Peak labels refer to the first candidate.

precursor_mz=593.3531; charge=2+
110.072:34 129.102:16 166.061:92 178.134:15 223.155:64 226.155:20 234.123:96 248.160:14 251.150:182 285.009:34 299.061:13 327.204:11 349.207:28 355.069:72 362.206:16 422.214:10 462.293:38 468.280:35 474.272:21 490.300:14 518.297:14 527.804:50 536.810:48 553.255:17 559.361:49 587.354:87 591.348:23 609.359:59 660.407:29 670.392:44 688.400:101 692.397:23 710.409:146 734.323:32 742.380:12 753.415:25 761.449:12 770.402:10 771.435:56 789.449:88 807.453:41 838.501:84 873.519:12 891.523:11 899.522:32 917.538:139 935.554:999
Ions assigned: H immonium = 110.072, y1-H2O = 129.102, a2 = 223.155, int PK = 226.155, y2 = 248.160, b2 = 251.150, int PKT = 327.204, y3 = 349.207, int TFL = 362.206, y4 = 462.293, y8++ = 468.280, int PKTF = 474.272, int KTFL = 490.300, y9-H2O++ = 527.804, y9++ = 536.810, int PKTFL = 587.354, y5-H2O = 591.348, y5 = 609.359, int PKTFLT = 688.400, y6-H2O = 692.397, y6 = 710.409, y7 = 838.501, y8-H2O = 917.538, y8 = 935.554
Peptide candidates: {"IHPKTFLTTK": "99%"}
Formula: C56H92N14O14
Theoretical neutral mass: 1184.6917 Da
Precursor error: -0.1 ppm
Matched intensity: 73%
Bonds covered: 8 of 9
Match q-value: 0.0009
Order not fixed by the main ion series: T9-K10

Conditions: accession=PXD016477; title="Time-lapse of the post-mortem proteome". Species sampled: Mus musculus. Sample conditions: strain: CBB6F1; material: mandible (dentary); genotype: wild type; treatment: post-mortem at 21 °C; time: 24 h post-mortem. Digestion: trypsin. Mass spectrometer: Q Exactive.